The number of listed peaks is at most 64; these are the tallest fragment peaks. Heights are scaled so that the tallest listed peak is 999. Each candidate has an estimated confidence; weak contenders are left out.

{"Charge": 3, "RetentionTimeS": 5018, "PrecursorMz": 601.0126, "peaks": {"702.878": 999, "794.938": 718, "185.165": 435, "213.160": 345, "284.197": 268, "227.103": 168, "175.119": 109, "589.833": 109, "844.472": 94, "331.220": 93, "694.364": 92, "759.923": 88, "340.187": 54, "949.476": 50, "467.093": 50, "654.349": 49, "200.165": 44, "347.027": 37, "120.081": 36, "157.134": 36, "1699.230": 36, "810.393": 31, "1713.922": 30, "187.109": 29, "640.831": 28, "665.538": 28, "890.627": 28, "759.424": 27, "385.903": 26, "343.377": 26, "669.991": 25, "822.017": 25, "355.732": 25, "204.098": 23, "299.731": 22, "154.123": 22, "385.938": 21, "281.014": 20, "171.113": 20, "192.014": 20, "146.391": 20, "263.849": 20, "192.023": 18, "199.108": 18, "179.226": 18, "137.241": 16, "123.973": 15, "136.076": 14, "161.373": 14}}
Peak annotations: 175.119 (y1 +R); 331.220 (y2 +R); 589.833 (y9++); 654.349 (y10++ +E); 702.878 (y11++ +P); 759.424 (y12++ +L); 794.938 (y13++ +A); 844.472 (y14++ +V); 213.160 (b2 +LV); 284.197 (b3 +A); 949.476 (y7-NH3); 694.364 (y11-NH3++); 185.165 (a2); 171.113 (internal VA); 199.108 (internal PE-CO); 227.103 (internal PE); 340.187 (internal LPE); 136.076 (immonium Y)
Possible peptides:
  LVALPEIVTLYEERR, 0.99
Theoretical neutral mass: 1800.0145 Da | Error: +0.8 ppm | Share of listed intensity explained: 81% | Bond coverage: 8 of 14 | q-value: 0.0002 | Source protein: ATP synthase subunit delta (atpH, A0A2K8UG71) | Position in protein: 88-102 | Species: Candidatus Thiodictyon | Precursor neutral mass: 1800.016 Da | Order taken from the database: I7-E13

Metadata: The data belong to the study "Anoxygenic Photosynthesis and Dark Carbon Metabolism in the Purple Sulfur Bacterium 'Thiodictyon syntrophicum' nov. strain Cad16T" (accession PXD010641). Origin (species): Candidatus Thiodictyon syntrophicum str. Cad16. Purple sulfur bacterium str. Cad16T cultures were incubated in dialysis bags in the Lake Cadagno chemocline for three months. Samples were taken during day (light) and night (dark) to compare the proteome by label-free quantitative proteomics. Conditions of this sample: strain: Cad16T; genome: GCA_002813775.1; material: cells from in situ dialysis bag culture; medium: autotrophic Pfennig's medium II; setting: Lake Cadagno chemocline, in situ. Digested with trypsin. The fragmentation method was HCD, and the measurements were made on Q Exactive.